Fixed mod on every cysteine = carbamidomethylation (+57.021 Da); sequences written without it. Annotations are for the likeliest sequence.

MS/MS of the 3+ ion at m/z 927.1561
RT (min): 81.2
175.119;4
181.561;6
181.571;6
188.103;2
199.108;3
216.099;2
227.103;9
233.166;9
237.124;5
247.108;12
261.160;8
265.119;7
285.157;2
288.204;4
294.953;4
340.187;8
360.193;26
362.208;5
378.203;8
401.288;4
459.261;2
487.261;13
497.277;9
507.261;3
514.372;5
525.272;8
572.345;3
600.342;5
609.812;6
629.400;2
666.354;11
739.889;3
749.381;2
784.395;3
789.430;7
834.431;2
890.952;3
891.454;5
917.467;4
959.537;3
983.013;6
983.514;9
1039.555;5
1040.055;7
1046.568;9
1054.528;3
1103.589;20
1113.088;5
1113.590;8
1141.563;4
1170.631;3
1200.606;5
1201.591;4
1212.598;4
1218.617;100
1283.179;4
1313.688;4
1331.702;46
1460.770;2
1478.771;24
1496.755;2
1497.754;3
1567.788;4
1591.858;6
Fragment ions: 175.119 y1, 188.103 a2, 216.099 b2, 285.157 a3, 487.261 y4, 600.342 y5, 784.395 y14++, 890.952 y16++, 891.454 y16++ isotope, 917.467 y8, 983.013 y18++, 983.514 y18++ isotope, 1039.555 y19++, 1040.055 y19++ isotope, 1054.528 y9, 1113.088 y20++, 1113.590 b10, 1141.563 y10, 1212.598 y11, 1496.755 y13, 1497.754 y13 isotope, 1567.788 y14
Ranked matches:
- NTPEIFLIANVANK(ac)ASHSETLPSQR (confidence 0.99)
PTMs: acetylation on K14
Elemental formula: C121H195N35O40
Matched intensity: 20%
Cleavages seen: 15 of 24
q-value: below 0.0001
Protein: UBX domain-containing protein 2 (UBX2, Q04228)
Organism: Saccharomyces cerevisiae
Observed mass: 2778.446 Da

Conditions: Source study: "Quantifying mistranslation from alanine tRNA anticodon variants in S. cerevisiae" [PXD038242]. Source organism: Saccharomyces cerevisiae. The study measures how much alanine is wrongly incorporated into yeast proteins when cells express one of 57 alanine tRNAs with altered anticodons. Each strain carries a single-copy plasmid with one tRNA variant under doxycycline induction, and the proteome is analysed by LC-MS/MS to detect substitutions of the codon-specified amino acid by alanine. Recorded for this sample: material: cells; medium: medium lacking leucine and uracil. Proteins were cut into peptides with trypsin. Acquired on Orbitrap Eclipse with HCD.